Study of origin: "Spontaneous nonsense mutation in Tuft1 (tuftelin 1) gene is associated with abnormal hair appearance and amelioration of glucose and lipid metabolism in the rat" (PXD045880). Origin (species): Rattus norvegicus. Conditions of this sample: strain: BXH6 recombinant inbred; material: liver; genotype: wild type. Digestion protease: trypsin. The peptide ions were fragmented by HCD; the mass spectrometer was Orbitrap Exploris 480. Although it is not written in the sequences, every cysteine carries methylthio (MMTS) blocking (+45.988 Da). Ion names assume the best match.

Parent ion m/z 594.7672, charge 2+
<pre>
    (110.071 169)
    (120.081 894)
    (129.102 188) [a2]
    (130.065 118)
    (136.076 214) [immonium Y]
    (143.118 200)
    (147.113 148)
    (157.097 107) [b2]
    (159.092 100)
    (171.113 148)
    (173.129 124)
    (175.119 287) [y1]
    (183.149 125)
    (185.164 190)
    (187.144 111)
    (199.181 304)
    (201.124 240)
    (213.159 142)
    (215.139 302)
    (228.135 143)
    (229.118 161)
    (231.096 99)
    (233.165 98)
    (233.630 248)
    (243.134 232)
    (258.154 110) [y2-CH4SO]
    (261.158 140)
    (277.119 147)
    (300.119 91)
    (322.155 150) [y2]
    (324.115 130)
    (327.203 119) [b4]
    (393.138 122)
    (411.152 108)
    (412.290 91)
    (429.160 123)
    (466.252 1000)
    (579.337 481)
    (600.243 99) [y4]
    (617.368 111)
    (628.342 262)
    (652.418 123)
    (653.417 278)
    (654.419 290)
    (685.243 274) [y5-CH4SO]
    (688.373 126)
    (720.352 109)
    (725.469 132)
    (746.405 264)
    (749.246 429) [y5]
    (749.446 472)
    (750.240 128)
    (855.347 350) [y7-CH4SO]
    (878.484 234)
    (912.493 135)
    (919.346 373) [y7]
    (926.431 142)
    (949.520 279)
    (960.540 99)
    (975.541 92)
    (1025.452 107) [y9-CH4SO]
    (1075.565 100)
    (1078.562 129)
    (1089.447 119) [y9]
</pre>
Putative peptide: VGLGICYDM(+15.99)R, probability 99%
Mods: oxidation on M9
Mass error: +5.1 ppm
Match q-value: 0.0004
Neutral mass: 1187.520 Da
Residues whose order the peaks leave open: Y7-D8
Looks chimeric with: ESTELFEAEGILPGHR, 3+, precursor 595.63. Ions: 466.252 -> y4, 579.337 -> y5, 749.446 -> y7, 878.484 -> y8, 949.520 -> y9, 1078.562 -> y10